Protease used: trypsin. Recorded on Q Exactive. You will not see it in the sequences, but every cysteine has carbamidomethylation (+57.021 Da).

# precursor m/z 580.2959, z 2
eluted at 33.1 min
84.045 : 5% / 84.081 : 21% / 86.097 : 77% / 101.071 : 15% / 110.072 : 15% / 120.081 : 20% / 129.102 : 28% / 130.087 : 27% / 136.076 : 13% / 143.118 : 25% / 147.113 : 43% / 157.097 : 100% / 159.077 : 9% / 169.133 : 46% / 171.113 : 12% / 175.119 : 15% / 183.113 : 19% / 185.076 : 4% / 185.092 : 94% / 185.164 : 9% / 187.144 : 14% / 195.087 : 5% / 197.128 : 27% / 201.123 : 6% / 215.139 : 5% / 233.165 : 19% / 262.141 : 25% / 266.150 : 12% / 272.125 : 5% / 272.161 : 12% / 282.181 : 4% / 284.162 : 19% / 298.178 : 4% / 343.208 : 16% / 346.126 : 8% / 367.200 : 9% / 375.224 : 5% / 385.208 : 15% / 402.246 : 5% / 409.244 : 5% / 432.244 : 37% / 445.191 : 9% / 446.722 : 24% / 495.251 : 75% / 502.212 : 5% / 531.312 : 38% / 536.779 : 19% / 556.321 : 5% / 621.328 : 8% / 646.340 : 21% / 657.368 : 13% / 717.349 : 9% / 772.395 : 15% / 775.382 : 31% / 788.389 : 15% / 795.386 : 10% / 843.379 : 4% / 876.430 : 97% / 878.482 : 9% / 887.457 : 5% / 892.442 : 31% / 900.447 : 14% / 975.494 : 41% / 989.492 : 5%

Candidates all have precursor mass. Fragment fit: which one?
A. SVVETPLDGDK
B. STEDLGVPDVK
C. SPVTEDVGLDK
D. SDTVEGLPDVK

Choice C, SPVTEDVGLDK. b and y ions with a match: 3 for A, 2 for B, 13 for C and 2 for D.

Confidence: firm
Peak assignments: {"imm. E-H2O": 84.045, "imm. K-NH3": 84.081, "imm. L/I": 86.097, "y1-H2O": 129.102, "y1-NH3": 130.087, "internal GL-CO": 143.118, "y1": 147.113, "a2": 157.097, "internal PV-CO": 169.133, "internal GL": 171.113, "internal VT-H2O": 183.113, "b2": 185.092, "internal PV": 197.128, "internal VT": 201.123, "y2": 262.141, "b3-H2O": 266.150, "internal DVG": 272.125, "b3": 284.162, "internal PVT": 298.178, "internal TED": 346.126, "b4-H2O": 367.200, "y3": 375.224, "b4": 385.208, "y4": 432.244, "internal VTED": 445.191, "y5": 531.312, "y10++": 536.779, "y6": 646.340, "y7": 775.382, "y8": 876.430, "y9": 975.494}